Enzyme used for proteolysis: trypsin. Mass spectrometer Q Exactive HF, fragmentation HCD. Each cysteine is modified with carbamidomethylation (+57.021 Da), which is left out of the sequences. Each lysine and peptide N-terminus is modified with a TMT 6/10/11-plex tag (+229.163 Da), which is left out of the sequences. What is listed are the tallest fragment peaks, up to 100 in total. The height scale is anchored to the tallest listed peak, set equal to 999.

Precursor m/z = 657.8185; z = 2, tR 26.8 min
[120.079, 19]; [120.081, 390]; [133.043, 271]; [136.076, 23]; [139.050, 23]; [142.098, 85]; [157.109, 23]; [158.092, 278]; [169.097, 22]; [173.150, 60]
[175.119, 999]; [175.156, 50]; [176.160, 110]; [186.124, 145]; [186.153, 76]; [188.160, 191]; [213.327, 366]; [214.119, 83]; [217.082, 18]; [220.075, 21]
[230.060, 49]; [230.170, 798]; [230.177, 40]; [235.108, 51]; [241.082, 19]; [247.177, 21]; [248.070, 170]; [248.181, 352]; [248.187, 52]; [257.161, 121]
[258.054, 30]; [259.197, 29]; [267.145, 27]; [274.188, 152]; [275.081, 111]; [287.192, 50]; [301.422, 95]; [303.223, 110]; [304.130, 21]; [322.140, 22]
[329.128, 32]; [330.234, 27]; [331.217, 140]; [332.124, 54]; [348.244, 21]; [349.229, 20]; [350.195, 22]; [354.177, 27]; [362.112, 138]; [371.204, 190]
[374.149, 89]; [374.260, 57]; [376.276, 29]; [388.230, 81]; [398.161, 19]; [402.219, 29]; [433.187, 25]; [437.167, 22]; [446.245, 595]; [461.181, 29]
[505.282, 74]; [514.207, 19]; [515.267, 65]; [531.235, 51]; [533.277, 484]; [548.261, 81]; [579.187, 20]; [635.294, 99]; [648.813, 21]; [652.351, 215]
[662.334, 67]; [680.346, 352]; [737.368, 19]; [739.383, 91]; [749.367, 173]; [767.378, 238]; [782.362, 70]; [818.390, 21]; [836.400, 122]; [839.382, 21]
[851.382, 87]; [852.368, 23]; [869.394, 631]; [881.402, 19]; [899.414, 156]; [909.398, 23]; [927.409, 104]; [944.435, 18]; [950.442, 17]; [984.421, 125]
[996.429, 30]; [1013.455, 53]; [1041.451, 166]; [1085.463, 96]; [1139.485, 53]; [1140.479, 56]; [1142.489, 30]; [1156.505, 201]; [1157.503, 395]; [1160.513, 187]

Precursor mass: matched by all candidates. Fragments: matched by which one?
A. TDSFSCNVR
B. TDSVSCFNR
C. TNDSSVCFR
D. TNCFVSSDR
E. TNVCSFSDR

Answer: A (TDSFSCNVR).

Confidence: high
Peak labels: y1 = 175.119, whole tag = 230.170, y7 = 869.394, b2 = 446.245, b3 = 533.277, F immonium = 120.081, b4 = 680.346, y1-NH3 = 158.092, C(cam) immonium = 133.043, b5 = 767.378, a4 = 652.351, y3-NH3 = 371.204, b5-H2O = 749.367, int(SC) = 248.070, b7 = 1041.451, a6 = 899.414, y2 = 274.188, int(NV-CO) = 186.124, b1 = 331.217, int(SCN) = 362.112, y8 = 984.421, y2-NH3 = 257.161, int(CN) = 275.081, a1 = 303.223, b6 = 927.409, y5 = 635.294, a5 = 739.383, int(CNV) = 374.149, y7-H2O = 851.382, int(NV) = 214.119, y4 = 548.261, y3 = 388.230, a3 = 505.282, y6 = 782.362, b4-H2O = 662.334, b3-H2O = 515.267, a7 = 1013.455, y4-NH3 = 531.235, int(SF) = 235.108, int(SC-H2O) = 230.060, int(SCNV) = 461.181, y7-NH3 = 852.368, y1-H2O = 157.109, b6-H2O = 909.398, int(DSFS) = 437.167, int(SFS) = 322.140, int(SC-CO) = 220.075, precursor-H2O²⁺ = 648.813, int(SFS-H2O) = 304.130